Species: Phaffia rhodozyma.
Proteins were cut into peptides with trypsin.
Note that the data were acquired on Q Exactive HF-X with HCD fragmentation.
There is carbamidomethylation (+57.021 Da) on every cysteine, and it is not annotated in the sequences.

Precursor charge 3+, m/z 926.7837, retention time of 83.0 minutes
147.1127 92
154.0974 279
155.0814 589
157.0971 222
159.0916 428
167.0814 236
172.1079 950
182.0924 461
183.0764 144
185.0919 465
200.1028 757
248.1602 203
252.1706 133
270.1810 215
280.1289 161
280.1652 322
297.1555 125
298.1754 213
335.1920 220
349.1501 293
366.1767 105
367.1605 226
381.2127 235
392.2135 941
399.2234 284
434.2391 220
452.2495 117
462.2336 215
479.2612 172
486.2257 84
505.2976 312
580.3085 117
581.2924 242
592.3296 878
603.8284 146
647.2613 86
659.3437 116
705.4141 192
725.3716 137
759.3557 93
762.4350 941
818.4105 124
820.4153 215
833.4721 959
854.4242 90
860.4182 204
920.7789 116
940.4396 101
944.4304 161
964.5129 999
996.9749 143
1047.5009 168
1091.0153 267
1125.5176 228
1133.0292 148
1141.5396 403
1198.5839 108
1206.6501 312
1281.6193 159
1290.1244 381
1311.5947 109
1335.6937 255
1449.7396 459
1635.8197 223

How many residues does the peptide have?
It contains 26 residues.

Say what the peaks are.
[(147.11, "y(1)"), (157.10, "int(PS-28)"), (167.08, "int(PS-18)"), (172.11, "a(2)"), (182.09, "b(2)-18"), (183.08, "b(2)-17"), (185.09, "int(PS)"), (200.10, "b(2)"), (248.16, "y(2)"), (280.13, "b(3)-17"), (280.17, "int(PSI-18)"), (297.16, "b(3)"), (298.18, "int(PSI)"), (335.19, "y(3)"), (366.18, "b(4)-18"), (367.16, "b(4)-17"), (392.21, "y(4)"), (399.22, "int(PSIT)"), (479.26, "b(5)-18"), (505.30, "y(5)"), (580.31, "b(6)-18"), (581.29, "b(6)-17"), (592.33, "y(6)"), (603.83, "y(11)^2"), (659.34, "y(12)-18^2"), (705.41, "y(7)"), (725.37, "y(13)^2"), (762.44, "y(8)"), (818.41, "y(14)^2"), (833.47, "y(9)"), (860.42, "y(24)^3"), (920.78, "prec-18^3"), (940.44, "b(10)-18"), (964.51, "y(10)"), (996.97, "y(18)^2"), (1047.50, "y(19)^2"), (1091.02, "y(20)^2"), (1125.52, "b(12)-18"), (1133.03, "y(21)-17^2"), (1141.54, "y(21)^2"), (1206.65, "y(11)"), (1281.62, "y(24)-17^2"), (1290.12, "y(24)^2"), (1311.59, "b(13)-18"), (1335.69, "y(12)"), (1449.74, "y(13)"), (1635.82, "y(14)")]

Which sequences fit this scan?
QAPSITSTGDNAWNEK(gg)MAGLSIGSTK - confident, 99%